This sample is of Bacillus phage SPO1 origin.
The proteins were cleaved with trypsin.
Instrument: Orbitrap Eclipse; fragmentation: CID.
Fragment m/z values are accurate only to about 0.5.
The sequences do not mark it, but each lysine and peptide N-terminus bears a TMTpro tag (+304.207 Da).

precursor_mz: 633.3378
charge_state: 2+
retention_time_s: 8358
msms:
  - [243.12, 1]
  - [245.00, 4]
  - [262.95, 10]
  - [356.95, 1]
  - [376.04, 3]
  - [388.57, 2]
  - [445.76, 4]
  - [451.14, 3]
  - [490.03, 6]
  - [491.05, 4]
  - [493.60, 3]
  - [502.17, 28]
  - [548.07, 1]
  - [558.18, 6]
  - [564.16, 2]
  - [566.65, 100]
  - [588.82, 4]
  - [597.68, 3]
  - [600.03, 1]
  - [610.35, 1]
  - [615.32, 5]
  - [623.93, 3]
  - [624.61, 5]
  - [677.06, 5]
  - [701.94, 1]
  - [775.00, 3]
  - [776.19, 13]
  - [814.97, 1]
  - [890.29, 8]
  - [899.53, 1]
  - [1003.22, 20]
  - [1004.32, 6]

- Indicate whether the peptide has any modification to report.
  Nope.

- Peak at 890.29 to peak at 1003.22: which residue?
  Measured gap 112.93 versus residue mass 113.08: a match to leucine or isoleucine (L/I).

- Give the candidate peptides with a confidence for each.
  SVWVNLED
Probability: 99%

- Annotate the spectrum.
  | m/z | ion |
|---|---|
| 262.95 | y2 |
| 376.04 | y3 |
| 490.03 | y4 |
| 775.00 | y6 |
| 677.06 | b3 |
| 776.19 | b4 |
| 890.29 | b5 |
| 1003.22 | b6 |
| 245.00 | y2-H2O |
| 1004.32 | b6 isotope |

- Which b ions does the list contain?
  b3, b4, b5 and b6.

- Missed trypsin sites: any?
  No.

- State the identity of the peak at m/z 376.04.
  The peak at m/z 376.04 is the ion y3, which here means the last 3 residues (LED), charge 1+.